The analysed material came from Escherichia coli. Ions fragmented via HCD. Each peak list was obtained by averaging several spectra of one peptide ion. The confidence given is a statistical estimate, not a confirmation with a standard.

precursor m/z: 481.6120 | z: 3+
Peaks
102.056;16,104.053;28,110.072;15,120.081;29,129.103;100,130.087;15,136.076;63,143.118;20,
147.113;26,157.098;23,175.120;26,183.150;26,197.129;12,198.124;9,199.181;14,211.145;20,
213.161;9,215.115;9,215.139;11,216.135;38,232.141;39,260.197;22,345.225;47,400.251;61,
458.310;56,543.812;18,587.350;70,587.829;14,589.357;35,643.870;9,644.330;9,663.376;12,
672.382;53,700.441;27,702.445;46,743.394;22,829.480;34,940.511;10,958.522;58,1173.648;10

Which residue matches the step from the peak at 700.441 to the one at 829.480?
Here the gap is 129.039, a match for glutamate (E) with its residue mass of 129.043.

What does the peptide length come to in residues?
Residues: 13.

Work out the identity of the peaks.
175.120 y1 +R
232.141 y2 +G
345.225 y3 +L
458.310 y4 +L
587.350 y5 +E
700.441 y6 +I
829.480 y7 +E
958.522 y8 +E
543.812 y9++ +K
1173.648 y10 +S
643.870 y11++ +L
672.382 y12++ +G
157.098 b2 +VG
743.394 b7
215.115 y2-NH3
940.511 y8-H2O
663.376 y12-H2O++
129.103 a2
198.124 int(SK-H2O)
216.135 int(SK)
102.056 immonium E

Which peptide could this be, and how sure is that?
1. VGLSKEEIELLGR (99%)

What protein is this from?
Pseudouridine-5'-phosphate glycosidase (psuG, P33025), residues 74 to 86.

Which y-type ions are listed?
y1, y2, y3, y4, y5, y6, y7, y8, y9, y10, y11 and y12.